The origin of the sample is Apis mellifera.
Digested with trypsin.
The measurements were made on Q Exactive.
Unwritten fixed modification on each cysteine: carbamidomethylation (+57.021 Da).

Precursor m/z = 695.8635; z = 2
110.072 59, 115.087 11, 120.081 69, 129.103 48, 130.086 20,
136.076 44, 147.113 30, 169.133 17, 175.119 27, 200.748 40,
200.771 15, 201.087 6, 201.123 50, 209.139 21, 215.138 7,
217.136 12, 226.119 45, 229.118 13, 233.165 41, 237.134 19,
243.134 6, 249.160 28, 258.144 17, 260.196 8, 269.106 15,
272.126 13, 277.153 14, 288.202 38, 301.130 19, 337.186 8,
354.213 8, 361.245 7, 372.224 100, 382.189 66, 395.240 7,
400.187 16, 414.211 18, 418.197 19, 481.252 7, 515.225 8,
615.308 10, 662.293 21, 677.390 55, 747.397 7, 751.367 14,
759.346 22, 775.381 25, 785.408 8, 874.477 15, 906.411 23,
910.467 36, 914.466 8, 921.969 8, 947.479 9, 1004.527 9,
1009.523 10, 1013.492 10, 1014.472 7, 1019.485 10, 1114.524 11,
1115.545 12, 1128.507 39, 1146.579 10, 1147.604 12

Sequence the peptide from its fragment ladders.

Precursor m/z 695.8635, charge 2+, neutral mass 1389.712 Da.

Reading the y ions from the C-terminus, with water plus a proton (19.018) as the start:
y1 147.113: +128.095 = K
y3 372.224: +225.111 = tentatively P + Q, order unknown
y ion 747.397: +375.173 = an unassigned stretch
y ion 910.467: +163.070 = Y
y ion 1009.523: +99.056 = V
y ion 1146.579: +137.056 = H
Whole peptide (MH+) minus the last y ion: 244.14 = tentatively F + P, or L/I + M, order unknown

b series read N-terminus first; origin at a proton (1.007):
b ion 382.189: +381.182 = an unassigned stretch
b ion 481.252: +99.063 = V
b ion 759.346: +278.094 = tentatively D + Y, or F + M, or M + M(+15.99), order unknown
b ion 906.411: +147.065 = F
b ion 1019.485: +113.074 = L/I
Interval from the last b ion to the full peptide (MH+ less H2O): 353.22 = an unassigned stretch

From b 759.346, y 747.397 and the neutral mass: 115.02 = D

That gives [244.14]HVYDFL[225.111]K; these steps do not settle the rest. Each L may be isoleucine.

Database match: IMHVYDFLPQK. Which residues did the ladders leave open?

IM accounts for the 244.14 gap (calc. 244.125).
PQ accounts for the 225.111 gap (calc. 225.111).
Total: 1389.711 Da calculated, 1389.712 Da from the precursor.

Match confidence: very high, 99%
Fragment assignments:
immonium H: 110.07
immonium F: 120.08
y1-H2O: 129.10
y1-NH3: 130.09
immonium Y: 136.08
y1: 147.11
a2: 217.14
y2-NH3: 258.14
y3-H2O: 354.21
y3: 372.22
b3: 382.19
b4: 481.25
y6: 747.40
b6: 759.35
b7: 906.41
y7: 910.47
y8: 1009.52
b8: 1019.49
y9: 1146.58